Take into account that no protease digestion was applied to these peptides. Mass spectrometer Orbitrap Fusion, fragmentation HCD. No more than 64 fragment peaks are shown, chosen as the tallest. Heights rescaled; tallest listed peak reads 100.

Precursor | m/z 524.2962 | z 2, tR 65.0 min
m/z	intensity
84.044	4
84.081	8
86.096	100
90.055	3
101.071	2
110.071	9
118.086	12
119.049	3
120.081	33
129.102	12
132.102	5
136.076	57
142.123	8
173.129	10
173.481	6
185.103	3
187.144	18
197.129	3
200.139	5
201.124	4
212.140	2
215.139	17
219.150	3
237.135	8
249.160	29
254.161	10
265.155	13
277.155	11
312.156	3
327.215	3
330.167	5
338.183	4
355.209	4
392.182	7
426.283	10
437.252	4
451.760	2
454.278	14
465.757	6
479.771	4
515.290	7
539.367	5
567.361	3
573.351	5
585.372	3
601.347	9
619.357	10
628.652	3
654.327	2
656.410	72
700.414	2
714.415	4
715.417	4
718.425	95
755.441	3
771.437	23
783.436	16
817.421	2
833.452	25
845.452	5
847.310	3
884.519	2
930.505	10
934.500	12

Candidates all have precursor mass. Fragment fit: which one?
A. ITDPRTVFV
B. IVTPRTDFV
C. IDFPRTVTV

Result: A, ITDPRTVFV.

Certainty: almost certain, 99%
Labelled peaks:
- imm L/I, 86.096
- y6, 718.425
- imm F, 120.081
- y7, 833.452
- a2, 187.144
- b2, 215.139
- b7, 783.436
- internal-PRTV, 454.278
- y2, 265.155
- y8, 934.500
- y1, 118.086
- b8, 930.505
- internal-PR, 254.161
- internal-TV-CO, 173.129
- internal-PRTVF, 601.347
- p-H2O²⁺, 515.290
- b8²⁺, 465.757
- b3, 330.167
- internal-PRT, 355.209
- internal-TV, 201.124
- b3-H2O, 312.156
- a7, 755.441
- b2-H2O, 197.129
- y6-H2O, 700.414